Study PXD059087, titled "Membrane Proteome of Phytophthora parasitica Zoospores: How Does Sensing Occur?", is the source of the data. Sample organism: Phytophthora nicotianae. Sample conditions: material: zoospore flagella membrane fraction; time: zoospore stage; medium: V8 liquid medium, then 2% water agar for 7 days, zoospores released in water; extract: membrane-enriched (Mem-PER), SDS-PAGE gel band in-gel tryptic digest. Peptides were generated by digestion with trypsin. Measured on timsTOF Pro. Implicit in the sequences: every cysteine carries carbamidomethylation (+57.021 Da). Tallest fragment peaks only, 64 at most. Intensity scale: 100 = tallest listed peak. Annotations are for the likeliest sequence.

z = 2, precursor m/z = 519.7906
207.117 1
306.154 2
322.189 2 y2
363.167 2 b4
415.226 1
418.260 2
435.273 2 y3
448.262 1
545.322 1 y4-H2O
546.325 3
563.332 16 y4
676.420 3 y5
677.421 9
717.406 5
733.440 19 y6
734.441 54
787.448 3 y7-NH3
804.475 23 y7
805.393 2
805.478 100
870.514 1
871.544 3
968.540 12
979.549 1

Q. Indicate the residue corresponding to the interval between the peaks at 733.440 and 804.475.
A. A gap of 71.035 fits alanine (A), residue mass 71.037.

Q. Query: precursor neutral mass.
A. 1037.567 Da [(m/z − 1.00728) × 2].

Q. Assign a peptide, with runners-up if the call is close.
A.
#1 AYAGLQLFR, 99%

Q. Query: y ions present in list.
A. y2, y3, y4, y5, y6 and y7.